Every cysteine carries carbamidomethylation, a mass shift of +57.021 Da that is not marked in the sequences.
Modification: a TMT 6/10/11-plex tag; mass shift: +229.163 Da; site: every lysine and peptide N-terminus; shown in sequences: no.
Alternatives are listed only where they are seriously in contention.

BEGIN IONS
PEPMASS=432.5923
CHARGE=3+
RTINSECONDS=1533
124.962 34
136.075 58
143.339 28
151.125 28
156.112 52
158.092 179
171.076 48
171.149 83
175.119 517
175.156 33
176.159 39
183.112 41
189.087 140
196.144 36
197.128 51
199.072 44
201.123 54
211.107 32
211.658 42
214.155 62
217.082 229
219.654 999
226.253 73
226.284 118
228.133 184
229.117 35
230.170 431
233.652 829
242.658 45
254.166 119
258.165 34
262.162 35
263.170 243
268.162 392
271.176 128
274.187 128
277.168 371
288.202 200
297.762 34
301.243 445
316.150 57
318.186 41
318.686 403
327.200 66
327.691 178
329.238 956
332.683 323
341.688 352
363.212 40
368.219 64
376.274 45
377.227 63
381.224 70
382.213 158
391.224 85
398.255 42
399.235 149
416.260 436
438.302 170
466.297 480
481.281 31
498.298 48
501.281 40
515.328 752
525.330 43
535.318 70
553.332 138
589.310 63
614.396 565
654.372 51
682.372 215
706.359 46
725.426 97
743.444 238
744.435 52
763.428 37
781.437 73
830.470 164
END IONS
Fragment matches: 329.238 b1+; 233.652 b2++; 515.328 y4+; 614.396 y5+; 175.119 y1+; 466.297 b2+; 301.243 a1+; 416.260 y3+; 230.170 cleaved tag; 268.162 b3-H2O++; 277.168 b3++; 341.688 b4++; 332.683 b4-H2O++; 743.444 y6+; 217.082 internal-SE; 682.372 b4+; 288.202 y2+; 228.133 internal-VQ; 158.092 y1-NH3+; 438.302 a2+; 830.470 y7+; 382.213 b5-H2O++; 399.235 y3-NH3+; 189.087 internal-SE-CO; 553.332 b3+; 271.176 y2-NH3+; 725.426 y6-H2O+; 391.224 b5++; 781.437 b5+; 535.318 b3-H2O+; 327.200 internal-VVQ; 316.150 internal-SEV; 201.123 internal-EV-CO; 654.372 a4+; 498.298 y4-NH3+; 199.072 internal-SE-H2O; 525.330 a3+; 763.428 b5-H2O+; 229.117 internal-EV; 258.165 y4++; 211.107 internal-EV-H2O
Likeliest peptide: VHSEVVQIR [near certain]
PTMs: only the fixed ones | Formula: C54[13C]4H99N16[15N]O16 | Calculated mass: 1294.7560 Da | Cleavages seen: 8 of 8 | Source protein: Ankycorbin (RAI14, Q9P0K7) | Precursor neutral mass: 1294.755 Da

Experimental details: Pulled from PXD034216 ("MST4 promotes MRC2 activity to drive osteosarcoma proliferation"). Taxonomy: Homo sapiens. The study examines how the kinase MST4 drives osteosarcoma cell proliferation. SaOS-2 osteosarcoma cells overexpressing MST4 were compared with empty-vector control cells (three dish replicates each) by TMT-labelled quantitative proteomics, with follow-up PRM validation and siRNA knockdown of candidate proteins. Sample conditions: strain: SaOS-2; material: osteosarcoma cells; tmt mix: MST4 overexpression and empty vector control, three replicates each. The proteins were cleaved with trypsin. Fragmentation: HCD; instrument: Orbitrap Fusion.